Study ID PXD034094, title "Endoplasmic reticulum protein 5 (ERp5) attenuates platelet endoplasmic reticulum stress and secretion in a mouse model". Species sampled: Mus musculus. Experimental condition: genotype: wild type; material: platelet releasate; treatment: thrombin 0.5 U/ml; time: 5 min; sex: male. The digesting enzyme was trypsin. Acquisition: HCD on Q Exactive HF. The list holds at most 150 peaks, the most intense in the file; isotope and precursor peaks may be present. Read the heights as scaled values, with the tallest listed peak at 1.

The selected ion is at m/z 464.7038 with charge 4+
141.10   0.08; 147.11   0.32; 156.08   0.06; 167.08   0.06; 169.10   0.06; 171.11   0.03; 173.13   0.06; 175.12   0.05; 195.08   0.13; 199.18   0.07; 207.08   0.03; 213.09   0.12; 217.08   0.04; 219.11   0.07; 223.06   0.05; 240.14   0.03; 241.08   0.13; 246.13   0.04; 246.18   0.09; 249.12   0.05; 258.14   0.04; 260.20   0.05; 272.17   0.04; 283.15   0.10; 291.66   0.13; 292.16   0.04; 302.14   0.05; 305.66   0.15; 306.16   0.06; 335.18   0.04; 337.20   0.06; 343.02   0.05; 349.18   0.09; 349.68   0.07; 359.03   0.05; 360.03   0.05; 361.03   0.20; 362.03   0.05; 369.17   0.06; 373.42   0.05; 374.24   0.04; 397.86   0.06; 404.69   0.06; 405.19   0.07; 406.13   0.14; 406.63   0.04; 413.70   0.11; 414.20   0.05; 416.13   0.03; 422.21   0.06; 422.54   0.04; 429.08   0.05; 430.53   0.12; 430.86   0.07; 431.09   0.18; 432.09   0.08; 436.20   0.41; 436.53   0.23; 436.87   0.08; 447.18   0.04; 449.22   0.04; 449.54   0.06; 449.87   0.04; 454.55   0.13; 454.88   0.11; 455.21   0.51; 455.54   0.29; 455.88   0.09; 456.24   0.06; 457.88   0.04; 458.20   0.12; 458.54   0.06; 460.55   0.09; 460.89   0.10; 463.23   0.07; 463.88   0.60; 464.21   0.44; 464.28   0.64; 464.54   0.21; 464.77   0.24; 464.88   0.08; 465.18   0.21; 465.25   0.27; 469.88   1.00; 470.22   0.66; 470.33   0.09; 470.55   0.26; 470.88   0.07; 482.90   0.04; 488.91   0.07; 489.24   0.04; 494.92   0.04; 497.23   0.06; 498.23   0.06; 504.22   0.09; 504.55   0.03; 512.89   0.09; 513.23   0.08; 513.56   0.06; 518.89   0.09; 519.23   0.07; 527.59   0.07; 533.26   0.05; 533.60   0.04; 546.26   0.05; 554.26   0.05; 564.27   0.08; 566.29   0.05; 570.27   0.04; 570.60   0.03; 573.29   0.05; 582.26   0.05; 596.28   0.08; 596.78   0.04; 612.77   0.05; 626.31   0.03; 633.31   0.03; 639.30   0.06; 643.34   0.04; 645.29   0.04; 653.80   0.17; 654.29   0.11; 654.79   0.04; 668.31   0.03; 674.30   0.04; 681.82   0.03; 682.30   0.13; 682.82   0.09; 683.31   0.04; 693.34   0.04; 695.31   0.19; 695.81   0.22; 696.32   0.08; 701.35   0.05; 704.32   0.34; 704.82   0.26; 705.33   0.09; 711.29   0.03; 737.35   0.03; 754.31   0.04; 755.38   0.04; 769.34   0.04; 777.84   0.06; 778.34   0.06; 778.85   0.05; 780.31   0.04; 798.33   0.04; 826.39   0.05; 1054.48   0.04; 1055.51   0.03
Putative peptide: KAHC(cam)LSEVEHDTM(ox)PAD (confident)
Mods: carbamidomethylation on C4 and oxidation on M13 | Precursor error: -0.8 ppm | Species: Mus musculus | Observed mass: 1854.786 Da | Cleavage: one end was not made by the enzyme
Peak labels:
mz,ion
302.14,y3
337.20,b3
497.23,b4
249.12,b4(2+)
305.66,b5(2+)
349.18,b6(2+)
826.39,b7
413.70,b7(2+)
1054.48,b9
596.28,b10(2+)
397.86,b10(3+)
653.80,b11(2+)
436.20,b11(3+)
704.32,b12(2+)
469.88,b12(3+)
777.84,b13(2+)
518.89,b13(3+)
404.69,b7-H2O(2+)
405.19,b7-NH3(2+)
645.29,b11-NH3(2+)
695.31,b12-H2O(2+)
695.81,b12-NH3(2+)
769.34,b13-NH3(2+)
306.16,b5(2+) iso1
349.68,b6(2+) iso1
414.20,b7(2+) iso1
436.53,b11(3+) iso1
436.87,b11(3+) iso2
470.22,b12(3+) iso1
470.55,b12(3+) iso2
470.88,b12(3+) iso3
519.23,b13(3+) iso1
596.78,b10(2+) iso1
654.29,b11(2+) iso1
654.79,b11(2+) iso2
696.32,b12-NH3(2+) iso1
704.82,b12(2+) iso1
705.33,b12(2+) iso2
778.34,b13(2+) iso1
778.85,b13(2+) iso2